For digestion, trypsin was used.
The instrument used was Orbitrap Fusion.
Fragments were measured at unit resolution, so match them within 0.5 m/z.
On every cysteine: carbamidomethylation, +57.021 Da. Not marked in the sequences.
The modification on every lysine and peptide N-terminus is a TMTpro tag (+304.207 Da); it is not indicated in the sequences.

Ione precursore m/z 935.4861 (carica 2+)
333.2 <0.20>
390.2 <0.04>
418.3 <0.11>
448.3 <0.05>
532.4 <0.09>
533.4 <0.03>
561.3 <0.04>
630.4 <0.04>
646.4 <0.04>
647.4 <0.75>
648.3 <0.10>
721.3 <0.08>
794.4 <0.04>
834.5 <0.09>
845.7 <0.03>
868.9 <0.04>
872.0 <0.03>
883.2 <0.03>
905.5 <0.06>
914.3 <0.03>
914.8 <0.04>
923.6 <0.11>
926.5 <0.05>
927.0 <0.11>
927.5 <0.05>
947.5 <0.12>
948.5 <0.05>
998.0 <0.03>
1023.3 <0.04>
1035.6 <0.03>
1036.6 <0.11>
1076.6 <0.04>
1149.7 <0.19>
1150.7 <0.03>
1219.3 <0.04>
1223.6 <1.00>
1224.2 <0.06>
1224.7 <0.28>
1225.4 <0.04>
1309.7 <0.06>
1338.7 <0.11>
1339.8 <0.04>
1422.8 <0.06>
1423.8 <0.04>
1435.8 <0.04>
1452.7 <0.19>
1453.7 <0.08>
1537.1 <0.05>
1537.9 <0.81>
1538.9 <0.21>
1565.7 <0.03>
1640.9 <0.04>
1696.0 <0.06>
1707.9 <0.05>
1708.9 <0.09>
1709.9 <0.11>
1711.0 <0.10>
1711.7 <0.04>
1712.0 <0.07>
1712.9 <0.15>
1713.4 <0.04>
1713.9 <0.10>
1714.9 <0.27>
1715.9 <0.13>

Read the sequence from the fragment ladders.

Since the precursor at m/z 935.4861 has charge 2+, its neutral mass is 1868.958 Da.

y series, C-terminal end first, starting from the mass of water plus a proton (19.018):
y ion 333.2: +314.2 = a gap that fits Q + W (order open)
y ion 448.3: +115.1 = D
y ion 561.3: +113.0 = L/I
y ion 721.3: +160.0 = C(+57.02)
y ion 834.5: +113.2 = L/I
y ion 947.5: +113.0 = L/I
y ion 1076.6: +129.1 = E
y ion 1223.6: +147.0 = F
y ion 1338.7: +115.1 = D
y ion 1452.7: +114.0 = N
Whole peptide (MH+) minus the last y ion: 417.3 = L/I with the terminal +304.21

From the N-terminus, the b series, with one proton (1.007) as its origin:
b1 418.3: +417.3 = L/I with the terminal +304.21
b2 532.4: +114.1 = N
b3 647.4: +115.0 = D
b4 794.4: +147.0 = F
b5 923.6: +129.2 = E
b6 1036.6: +113.0 = L/I
b7 1149.7: +113.1 = L/I
b8 1309.7: +160.0 = C(+57.02)
b9 1422.8: +113.1 = L/I
b10 1537.9: +115.1 = D
b12 1696.0: +158.1 = a gap that fits A + S, or G + T (order open)
The gap from the last b ion to the whole peptide (MH+, less water) is 156.0, which corresponds to R

That gives LNDFELLCLD{158.1}R; these steps do not settle the rest. Read L as L or I.

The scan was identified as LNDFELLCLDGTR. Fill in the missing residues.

The gap of 158.1 is GT, calculated 158.069.
Its calculated mass is 1868.963 Da, and the precursor gives 1868.958.

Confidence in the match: 0.99
Marked peaks:
1223.6: y(10)
1537.9: b(10)
647.4: b(3)
1538.9: b(10) iso1
333.2: y(3)
1149.7: b(7)
1452.7: y(12)
947.5: y(8)
1036.6: b(6)
1338.7: y(11)
923.6: b(5)
418.3: b(1)
648.3: b(3) iso1
532.4: b(2)
834.5: y(7)
1453.7: y(12) iso1
721.3: y(6)
1422.8: b(9)
1309.7: b(8)
1696.0: b(12)
905.5: b(5)-H2O
448.3: y(4)
926.5: precursor-H2O^2
948.5: y(8) iso1
794.4: b(4)
1339.8: y(11) iso1
1423.8: b(9) iso1
561.3: y(5)
1076.6: y(9)
390.2: a(1)
630.4: b(3)-NH3
1435.8: y(12)-NH3
533.4: b(2) iso1
1150.7: b(7) iso1